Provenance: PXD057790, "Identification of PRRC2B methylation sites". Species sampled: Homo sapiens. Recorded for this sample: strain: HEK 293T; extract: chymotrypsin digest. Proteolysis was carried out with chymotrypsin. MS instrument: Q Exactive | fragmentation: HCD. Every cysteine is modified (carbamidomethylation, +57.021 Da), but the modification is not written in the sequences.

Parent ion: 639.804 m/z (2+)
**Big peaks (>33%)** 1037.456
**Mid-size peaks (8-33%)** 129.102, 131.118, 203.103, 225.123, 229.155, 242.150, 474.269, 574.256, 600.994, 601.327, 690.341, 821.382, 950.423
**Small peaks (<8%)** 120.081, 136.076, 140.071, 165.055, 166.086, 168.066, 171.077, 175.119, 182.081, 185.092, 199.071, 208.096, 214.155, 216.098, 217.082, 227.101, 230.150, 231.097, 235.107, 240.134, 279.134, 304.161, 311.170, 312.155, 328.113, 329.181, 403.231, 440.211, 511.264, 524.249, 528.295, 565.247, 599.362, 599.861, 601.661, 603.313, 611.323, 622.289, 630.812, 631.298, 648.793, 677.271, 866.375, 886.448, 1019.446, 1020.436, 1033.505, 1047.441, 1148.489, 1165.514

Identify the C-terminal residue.
Arginine [R].

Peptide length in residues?
Peptide length = 11 residues.

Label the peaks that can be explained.
175.119 (y1 +R); 304.161 (y2 +E); 403.231 (y3 +V); 474.269 (y4 +A); 603.313 (y5 +E); 690.341 (y6 +S); 821.382 (y7 +M); 950.423 (y8 +E); 1037.456 (y9 +S); 1165.514 (y10 +Q); 242.150 (b2 +IQ); 329.181 (b3 +S); 1019.446 (y9-18); 1020.436 (y9-17); 1148.489 (y10-17); 574.256 (y10-18^2+); 225.123 (b2-17); 311.170 (b3-18); 312.155 (b3-17); 440.211 (b4-18); 214.155 (a2); 199.071 (SE-18 internal); 216.098 (QS internal); 217.082 (SE internal)

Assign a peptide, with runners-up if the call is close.
1. IQSEMSEAVER (99%)

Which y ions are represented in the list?
y1, y2, y3, y4, y5, y6, y7, y8, y9 and y10.

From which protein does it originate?
Protein PRRC2B (PRRC2B, Q5JSZ5), residues 495 to 505.

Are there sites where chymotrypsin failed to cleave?
No missed sites.

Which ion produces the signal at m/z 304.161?
m/z 304.161 represents y2, namely the last 2 residues (ER), charge 1+.